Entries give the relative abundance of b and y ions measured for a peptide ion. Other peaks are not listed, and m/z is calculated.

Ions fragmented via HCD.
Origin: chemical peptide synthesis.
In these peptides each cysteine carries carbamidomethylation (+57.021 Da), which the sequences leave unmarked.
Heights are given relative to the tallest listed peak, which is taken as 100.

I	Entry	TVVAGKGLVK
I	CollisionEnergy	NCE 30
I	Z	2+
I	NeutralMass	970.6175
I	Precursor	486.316
| peak_mz | Rel. Int. | label |
| :--- | :--- | :--- |
| 771.509 | 100 | y8 |
| 201.123 | 71 | b2 |
| 386.258 | 64 | y8++ |
| 672.440 | 50 | y7 |
| 601.403 | 25 | y6 |
| 147.113 | 24 | y1 |
| 300.192 | 16 | b3 |
| 435.792 | 10 | y9++ |
| 416.287 | 5 | y4 |
| 336.724 | 4 | y7++ |
$$$$

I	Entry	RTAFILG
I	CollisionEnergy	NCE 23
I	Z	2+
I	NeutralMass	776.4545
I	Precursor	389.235
| peak_mz | Rel. Int. | label |
| :--- | :--- | :--- |
| 589.346 | 100 | b5 |
| 476.262 | 28 | b4 |
| 189.123 | 18 | y2 |
| 702.430 | 2 | b6 |
| 329.193 | 1 | b3 |
| 295.176 | 1 | b5++ |
| 238.634 | 1 | b4++ |
| 302.207 | 1 | y3 |
| 449.276 | 1 | y4 |
| 351.719 | 1 | b6++ |
| 258.156 | 1 | b2 |
$$$$

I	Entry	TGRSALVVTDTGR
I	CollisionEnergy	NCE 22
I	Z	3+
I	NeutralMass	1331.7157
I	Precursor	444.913
| peak_mz | Rel. Int. | label |
| :--- | :--- | :--- |
| 549.263 | 100 | y5 |
| 685.399 | 91 | b7 |
| 648.331 | 48 | y6 |
| 586.331 | 48 | b6 |
| 448.215 | 35 | y4 |
| 333.188 | 18 | y3 |
| 324.669 | 18 | y6++ |
| 343.203 | 16 | b7++ |
| 784.468 | 15 | b8 |
| 275.135 | 12 | y5++ |
| 392.737 | 10 | b8++ |
| 443.261 | 7 | b9++ |
| 293.669 | 4 | b6++ |
| 747.400 | 4 | y7 |
| 473.247 | 3 | b5 |
| 232.140 | 2 | y2 |
| 374.203 | 2 | y7++ |
| 315.178 | 1 | b3 |
| 579.809 | 1 | b12++ |
| 500.775 | 1 | b10++ |
| 616.341 | 1 | y12++ |
| 175.119 | 1 | y1 |
| 159.076 | 1 | b2 |
| 885.515 | 1 | b9 |
| 402.210 | 1 | b4 |
| 224.611 | 1 | y4++ |
$$$$

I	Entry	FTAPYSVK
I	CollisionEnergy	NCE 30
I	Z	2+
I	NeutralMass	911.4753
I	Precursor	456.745
| peak_mz | Rel. Int. | label |
| :--- | :--- | :--- |
| 664.366 | 100 | y6 |
| 593.329 | 93 | y5 |
| 765.414 | 71 | y7 |
| 249.123 | 33 | b2 |
| 147.113 | 28 | y1 |
| 297.168 | 22 | y5++ |
| 333.213 | 18 | y3 |
| 496.277 | 9 | y4 |
$$$$

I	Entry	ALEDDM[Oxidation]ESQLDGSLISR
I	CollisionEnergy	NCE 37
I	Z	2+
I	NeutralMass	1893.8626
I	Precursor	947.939
| peak_mz | Rel. Int. | label |
| :--- | :--- | :--- |
| 632.373 | 100 | y6 |
| 747.400 | 37 | y7 |
| 262.151 | 36 | y2 |
| 1075.574 | 34 | y10 |
| 860.484 | 30 | y8 |
| 185.128 | 26 | b2 |
| 175.119 | 20 | y1 |
| 988.542 | 18 | y9 |
| 375.235 | 17 | y3 |
| 1204.617 | 14 | y11 |
| 488.319 | 12 | y4 |
| 575.351 | 7 | y5 |
| 544.225 | 3 | b5 |
| 314.171 | 3 | b3 |
| 429.198 | 3 | b4 |
| 691.260 | 1 | b6 |
| 1351.652 | 1 | y12 |
| 820.303 | 1 | b7 |
| 1581.706 | 1 | y14 |
| 1466.679 | 1 | y13 |
| 907.335 | 1 | b8 |
$$$$

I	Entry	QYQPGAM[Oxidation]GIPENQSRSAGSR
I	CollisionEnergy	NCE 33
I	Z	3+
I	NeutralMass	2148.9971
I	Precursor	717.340
| peak_mz | Rel. Int. | label |
| :--- | :--- | :--- |
| 865.916 | 100 | y17++ |
| 594.789 | 65 | y11++ |
| 679.842 | 28 | y13++ |
| 420.188 | 21 | b3 |
| 817.389 | 20 | y16++ |
| 292.129 | 20 | b2 |
| 753.360 | 12 | y14++ |
| 481.742 | 10 | y9++ |
| 929.945 | 10 | y18++ |
| 788.878 | 8 | y15++ |
| 175.119 | 5 | y1 |
| 651.331 | 4 | y12++ |
$$$$

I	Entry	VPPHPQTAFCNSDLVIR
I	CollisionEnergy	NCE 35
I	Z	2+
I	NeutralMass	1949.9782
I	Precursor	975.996
| peak_mz | Rel. Int. | label |
| :--- | :--- | :--- |
| 1520.753 | 100 | y13 |
| 926.462 | 82 | y16++ |
| 500.355 | 62 | y4 |
| 976.488 | 43 | y8 |
| 197.128 | 37 | b2 |
| 431.240 | 32 | b4 |
| 175.119 | 26 | y1 |
| 1295.641 | 23 | y11 |
| 1754.864 | 23 | y15 |
| 760.880 | 19 | y13++ |
| 829.409 | 19 | y14++ |
| 1194.594 | 16 | y10 |
| 1123.556 | 14 | y9 |
| 294.181 | 12 | b3 |
| 1423.700 | 11 | y12 |
| 1657.812 | 10 | y14 |
| 877.936 | 9 | y15++ |
| 816.457 | 7 | y7 |
| 387.271 | 6 | y3 |
| 702.414 | 6 | y6 |
| 288.203 | 6 | y2 |
| 615.382 | 3 | y5 |
| 726.322 | 2 | b13++ |
| 528.293 | 2 | b5 |
| 712.354 | 2 | y12++ |
$$$$